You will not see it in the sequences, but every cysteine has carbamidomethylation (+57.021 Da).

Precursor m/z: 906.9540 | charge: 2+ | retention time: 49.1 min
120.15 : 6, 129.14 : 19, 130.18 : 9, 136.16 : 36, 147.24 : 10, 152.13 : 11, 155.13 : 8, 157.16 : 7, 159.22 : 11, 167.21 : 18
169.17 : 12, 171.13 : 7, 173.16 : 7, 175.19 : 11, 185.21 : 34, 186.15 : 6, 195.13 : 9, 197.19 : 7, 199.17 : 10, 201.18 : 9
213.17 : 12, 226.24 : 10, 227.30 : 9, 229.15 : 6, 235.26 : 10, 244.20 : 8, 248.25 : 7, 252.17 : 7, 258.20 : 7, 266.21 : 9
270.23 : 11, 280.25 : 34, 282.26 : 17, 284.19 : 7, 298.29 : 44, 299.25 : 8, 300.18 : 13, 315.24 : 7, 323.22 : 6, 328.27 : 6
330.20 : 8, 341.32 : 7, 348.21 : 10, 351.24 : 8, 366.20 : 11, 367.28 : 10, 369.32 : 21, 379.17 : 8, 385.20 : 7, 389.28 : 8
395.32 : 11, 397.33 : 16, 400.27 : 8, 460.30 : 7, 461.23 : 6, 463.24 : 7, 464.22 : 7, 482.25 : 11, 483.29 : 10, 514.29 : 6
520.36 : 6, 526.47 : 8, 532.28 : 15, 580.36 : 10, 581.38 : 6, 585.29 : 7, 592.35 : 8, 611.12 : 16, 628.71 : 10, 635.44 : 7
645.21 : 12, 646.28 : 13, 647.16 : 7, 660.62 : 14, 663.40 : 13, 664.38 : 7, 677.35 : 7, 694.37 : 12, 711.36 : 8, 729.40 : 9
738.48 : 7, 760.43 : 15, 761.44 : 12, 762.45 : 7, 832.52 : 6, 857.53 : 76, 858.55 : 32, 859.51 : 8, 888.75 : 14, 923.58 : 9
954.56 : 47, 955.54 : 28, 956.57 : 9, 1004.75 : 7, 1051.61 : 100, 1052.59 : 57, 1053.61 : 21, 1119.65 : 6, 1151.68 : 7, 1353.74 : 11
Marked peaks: y1 +K 147.24 | y4 +WQM 592.35 | y6 +PA 760.43 | y7 +P 857.53 | y8 +P 954.56 | y9 +P 1051.61 | y9^2 526.47 | b3 +YSD 366.20 | b4 +P 463.24 | b7 +SIV 762.45 | y1-H2O 129.14 | y3-NH3 389.28 | b3-H2O 348.21 | b5-H2O 532.28 | a6 635.44 | y5 or b6 663.40 | Imm-W 159.22 | y7 13C 858.55 | y8 13C 955.54 | y9 13C 1052.59
Suggested sequence: YSDPSIVPPPPAWQMK (prob. 98%)
Mods: none; Chemical formula: C85H125N19O23S; Theoretical neutral mass: 1811.8916 Da; Bond coverage: 8 of 15; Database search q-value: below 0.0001; Neutral mass: 1811.893 Da; Stretches of unproven order: Y1-D3, S5-V7, P11-A12, W13-M15

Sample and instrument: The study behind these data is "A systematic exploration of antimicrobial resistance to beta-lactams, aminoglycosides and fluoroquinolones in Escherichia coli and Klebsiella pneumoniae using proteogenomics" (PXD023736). Sample origin: Escherichia coli. Sample details: material: cell pellet; medium: Mueller-Hinton II broth; time: overnight culture. Digested with trypsin. Instrument: Orbitrap Fusion Lumos, HCD. Fragments were measured at unit resolution, so match them within 0.5 m/z.